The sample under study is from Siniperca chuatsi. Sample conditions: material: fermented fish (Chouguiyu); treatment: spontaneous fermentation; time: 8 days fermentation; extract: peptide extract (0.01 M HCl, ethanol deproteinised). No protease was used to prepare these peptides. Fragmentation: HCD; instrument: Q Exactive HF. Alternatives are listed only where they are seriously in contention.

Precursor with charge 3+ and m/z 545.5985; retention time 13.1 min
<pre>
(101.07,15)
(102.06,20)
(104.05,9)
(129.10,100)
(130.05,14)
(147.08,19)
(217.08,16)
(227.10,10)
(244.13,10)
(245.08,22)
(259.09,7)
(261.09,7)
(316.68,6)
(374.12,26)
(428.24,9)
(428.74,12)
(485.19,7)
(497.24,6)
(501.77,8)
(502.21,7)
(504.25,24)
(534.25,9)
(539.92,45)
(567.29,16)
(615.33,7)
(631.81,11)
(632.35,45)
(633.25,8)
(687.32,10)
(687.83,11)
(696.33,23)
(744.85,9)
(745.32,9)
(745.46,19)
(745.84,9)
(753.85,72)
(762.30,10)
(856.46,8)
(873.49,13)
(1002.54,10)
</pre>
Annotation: 753.85 y12++; 632.35 y5; 539.92 prec-NH3+++; 374.12 internal-DEE; 504.25 y4; 696.33 y11++; 245.08 internal-DE; 102.06 E immonium; 147.08 y1; 567.29 y9++; 217.08 y2-NH3; 101.07 Q immonium; 130.05 y1-NH3; 873.49 y7; 428.74 y7-NH3++; 687.83 y11-NH3++; 631.81 y10++; 227.10 b2-NH3; 1002.54 y8; 687.32 y11-H2O++; 244.13 b2; 762.30 b6; 104.05 M immonium; 428.24 y7-H2O++; 856.46 y7-NH3; 501.77 y8++; 633.25 b5; 261.09 internal-EM; 502.21 b4; 485.19 b4-NH3; 259.09 internal-EE; 316.68 y5++
Likeliest peptide: KDEEMEQIKRNSQ (high)
Error: +0.4 ppm
Intensity explained: 76%
Bonds covered: 9 of 12
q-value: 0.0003
Residues whose order the peaks leave open: Q7-I8, R10-S12